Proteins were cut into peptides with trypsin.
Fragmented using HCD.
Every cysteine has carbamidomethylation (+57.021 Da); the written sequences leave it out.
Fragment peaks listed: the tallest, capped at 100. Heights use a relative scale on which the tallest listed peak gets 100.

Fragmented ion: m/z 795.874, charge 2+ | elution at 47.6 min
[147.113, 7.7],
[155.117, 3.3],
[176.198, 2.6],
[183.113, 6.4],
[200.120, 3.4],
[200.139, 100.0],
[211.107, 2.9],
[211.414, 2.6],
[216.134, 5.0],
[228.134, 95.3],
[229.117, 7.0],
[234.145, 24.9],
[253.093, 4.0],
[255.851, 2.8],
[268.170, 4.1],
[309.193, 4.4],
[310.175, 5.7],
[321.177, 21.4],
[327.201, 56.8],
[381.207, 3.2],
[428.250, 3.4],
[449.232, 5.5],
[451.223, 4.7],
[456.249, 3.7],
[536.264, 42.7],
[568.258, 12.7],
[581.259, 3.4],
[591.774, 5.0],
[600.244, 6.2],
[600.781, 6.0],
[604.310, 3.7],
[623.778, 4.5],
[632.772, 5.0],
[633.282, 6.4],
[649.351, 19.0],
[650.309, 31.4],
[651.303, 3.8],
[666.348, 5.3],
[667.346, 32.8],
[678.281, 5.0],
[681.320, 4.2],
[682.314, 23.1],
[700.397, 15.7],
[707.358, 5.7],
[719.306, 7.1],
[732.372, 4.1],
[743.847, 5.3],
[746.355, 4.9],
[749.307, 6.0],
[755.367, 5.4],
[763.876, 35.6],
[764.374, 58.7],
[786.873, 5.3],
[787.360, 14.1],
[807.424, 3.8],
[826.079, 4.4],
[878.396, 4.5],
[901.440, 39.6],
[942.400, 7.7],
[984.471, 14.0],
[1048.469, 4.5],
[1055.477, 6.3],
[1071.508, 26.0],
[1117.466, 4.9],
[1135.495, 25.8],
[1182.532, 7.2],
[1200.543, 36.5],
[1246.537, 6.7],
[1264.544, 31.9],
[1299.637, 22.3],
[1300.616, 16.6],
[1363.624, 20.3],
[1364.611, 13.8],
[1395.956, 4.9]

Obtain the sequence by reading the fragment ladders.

Precursor m/z 795.874 at 2+ works out to 1589.733 Da neutral mass.

y series from the C-terminal end, starting value H2O + H+ (19.018):
y1 147.113: +128.095 = K
y2 234.145: +87.032 = S
y3 321.177: +87.032 = S
y4 449.232: +128.055 = Q
y5 536.264: +87.032 = S
y6 649.351: +113.087 = L/I
y7 764.374: +115.023 = D
y8 901.440: +137.066 = H
y9 1048.469: +147.029 = M(+15.99)
y10 1135.495: +87.026 = S
y11 1264.544: +129.049 = E
y12 1363.624: +99.080 = V
End of the y ladder to MH+: 227.12 = a gap consistent with L/I + N, or Q + V

Here is the b series, read from the N-terminus and starting from a proton (1.007):
b2 228.134: +227.127 = a gap consistent with A + R, or L/I + N, or Q + V
b3 327.201: +99.067 = V
b4 456.249: +129.048 = E
b? 942.400: +486.151 = a gap (residues unknown)
b? 1055.477: +113.077 = L/I

Combined: [gap 227.127]VESM(+15.99)HDLSQSSK. These steps give only the mass of each gap. L is written for L/I.

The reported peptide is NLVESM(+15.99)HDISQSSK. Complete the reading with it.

Gap 227.127 -> NL (227.127)
Whole peptide: calculated 1589.736 Da, measured 1589.733.

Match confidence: confident
Annotated peaks: 147.113 y1, 234.145 y2, 321.177 y3, 449.232 y4, 536.264 y5, 649.351 y6, 764.374 y7, 901.440 y8, 451.223 y8++, 1048.469 y9, 1135.495 y10, 568.258 y10++, 1264.544 y11, 632.772 y11++, 1363.624 y12, 682.314 y12++, 228.134 b2, 327.201 b3, 456.249 b4, 942.400 b8, 1055.477 b9, 216.134 y2-H2O, 746.355 y7-H2O, 984.471 y9-CH4SO, 1071.508 y10-CH4SO, 1200.543 y11-CH4SO, 1246.537 y11-H2O, 600.781 y11-CH4SO++, 623.778 y11-H2O++, 650.309 y12-CH4SO++, 211.107 b2-NH3, 309.193 b3-H2O, 310.175 b3-NH3, 878.396 b8-CH4SO, 200.139 a2, 428.250 a4, 763.876 prec-CH4SO++, 786.873 prec-H2O++, 787.360 prec-NH3++, 229.117 internal-VE, 253.093 internal-HD